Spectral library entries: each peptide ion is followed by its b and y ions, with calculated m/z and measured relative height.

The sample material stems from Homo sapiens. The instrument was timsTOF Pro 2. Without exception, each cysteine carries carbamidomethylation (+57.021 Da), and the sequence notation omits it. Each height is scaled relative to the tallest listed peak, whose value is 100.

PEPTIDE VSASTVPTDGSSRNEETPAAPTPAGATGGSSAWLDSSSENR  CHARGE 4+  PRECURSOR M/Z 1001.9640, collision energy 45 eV
418.204	73	y3
545.293	81	b6
592.269	39	y5
679.301	67	y6
743.393	89	b8
794.328	69	y7
907.412	66	y8
1002.474	74	b11
1093.491	56	y9
1164.528	100	y10
1488.693	5	b15

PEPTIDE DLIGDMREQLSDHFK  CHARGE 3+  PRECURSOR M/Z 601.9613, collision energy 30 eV
229.118	100	b2
514.251	38	b5
580.296	96	y9^2
633.299	56	y5
645.817	30	y10^2
703.330	69	y11^2
731.841	65	y12^2
788.383	51	y13^2
874.442	54	y7

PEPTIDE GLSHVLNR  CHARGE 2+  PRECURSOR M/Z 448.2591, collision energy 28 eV
258.145	47	b3
289.162	100	y2
395.204	15	b4
494.272	52	b5
501.314	97	y4
725.405	62	y6

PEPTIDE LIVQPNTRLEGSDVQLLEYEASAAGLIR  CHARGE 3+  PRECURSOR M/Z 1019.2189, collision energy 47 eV
288.203	73	y2
326.244	46	b3
401.287	84	y3
454.302	100	b4
458.309	17	y4
529.346	65	y5
551.355	42	b5
600.383	83	y6
654.867	70	b12^2
687.415	52	y7
703.388	45	y13^2
758.452	98	y8
761.915	71	b14^2
766.446	46	b7
825.944	53	b15^2
874.465	79	y16^2
882.486	92	b16^2
887.495	56	y9
939.028	73	b17^2
946.492	67	y18^2
1003.549	39	b18^2
1035.631	43	b9
1050.558	49	y10
1085.081	47	b19^2
1164.674	59	b10
1179.600	24	y11
1185.121	48	b21^2
1228.637	74	b22^2
1292.684	95	y12
1301.677	43	y24^2
1308.727	31	b12
1405.769	44	y13
1415.241	29	y26^2
1423.754	47	b13

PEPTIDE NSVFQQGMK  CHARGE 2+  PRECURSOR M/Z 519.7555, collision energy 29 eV
278.153	11	y2
301.151	29	b3
335.175	35	y3
448.219	20	b4
463.233	31	y4
576.278	17	b5
591.292	27	y5
704.336	31	b6
738.360	100	y6
837.429	48	y7
892.398	10	b8
924.461	23	y8

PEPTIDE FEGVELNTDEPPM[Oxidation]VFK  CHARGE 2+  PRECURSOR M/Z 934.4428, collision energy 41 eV
277.118	100	b2
294.181	88	y2
675.335	61	b6
734.391	66	y6
789.378	81	b7
1005.452	55	b9
1079.508	94	y9
1134.495	39	b10
1193.551	32	y10
1231.548	37	b11
1306.635	68	y11
1591.767	68	y14

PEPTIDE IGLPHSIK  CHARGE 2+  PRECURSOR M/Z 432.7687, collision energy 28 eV
284.197	14	b3
347.229	15	y3
484.288	28	y4
518.309	15	b5
581.341	100	y5
605.341	16	b6
694.425	23	y6
718.425	40	b7
751.446	60	y7

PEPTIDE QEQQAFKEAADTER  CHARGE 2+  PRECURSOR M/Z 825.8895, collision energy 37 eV
405.209	79	y3
591.273	79	y5
732.331	82	b6
791.353	100	y7
989.469	83	b8
1060.506	46	b9
1066.516	56	y9

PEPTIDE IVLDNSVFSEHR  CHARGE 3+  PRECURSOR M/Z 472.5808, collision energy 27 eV
312.178	60	y2
326.244	31	b3
338.164	35	y5^2
387.698	36	y6^2
431.214	47	y7^2
441.220	58	y3
488.236	67	y8^2
528.253	70	y4
545.749	87	y9^2
555.314	18	b5
602.291	92	y10^2
642.346	24	b6
651.826	27	y11^2
675.321	100	y5
774.389	36	y6
861.421	39	y7
975.464	23	y8
1090.491	19	y9

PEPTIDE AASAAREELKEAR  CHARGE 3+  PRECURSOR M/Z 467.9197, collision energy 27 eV
246.156	35	y2
375.199	39	y3
503.294	20	y4
551.304	39	y9^2
586.823	34	y10^2
630.339	100	y11^2
657.331	22	b7
665.857	31	y12^2
786.374	29	b8

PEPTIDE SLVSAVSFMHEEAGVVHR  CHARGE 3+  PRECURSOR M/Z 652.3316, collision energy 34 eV
300.192	37	b3
411.246	39	y3
517.262	58	y9^2
567.336	38	y5
656.317	43	y11^2
699.833	34	y12^2
749.367	49	y13^2
767.416	40	y7
784.886	33	y14^2
828.402	100	y15^2
877.936	89	y16^2
896.458	14	y8
1033.517	19	y9

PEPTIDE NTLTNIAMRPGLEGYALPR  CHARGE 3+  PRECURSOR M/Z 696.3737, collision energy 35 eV
216.098	43	b2
272.172	24	y2
329.182	34	b3
430.230	60	b4
456.293	53	y4
536.793	72	y10^2
544.273	51	b5
614.844	74	y11^2
619.356	46	y5
657.357	74	b6
676.378	32	y6
680.364	64	y12^2
715.882	85	y13^2
772.424	42	y14^2
805.420	59	y7
829.446	56	y15^2
879.970	100	y16^2
936.512	24	y17^2
987.035	20	y18^2
1072.579	44	y10

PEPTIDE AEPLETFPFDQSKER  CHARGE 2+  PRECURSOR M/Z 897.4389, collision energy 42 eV
411.224	67	b4
641.314	48	b6
762.374	100	y6
788.383	48	b7
909.442	77	y7
1006.495	91	y8
1153.564	37	y9
1254.611	100	y10
1383.654	42	y11
1496.738	21	y12
1593.791	5	y13

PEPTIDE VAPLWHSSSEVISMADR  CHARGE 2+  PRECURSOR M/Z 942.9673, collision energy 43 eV
268.166	53	b3
381.250	35	b4
579.255	100	y5
704.388	47	b6
791.408	24	y7
791.420	53	b7
1094.515	27	y10
1094.526	37	b10
1181.547	21	y11
1318.606	29	y12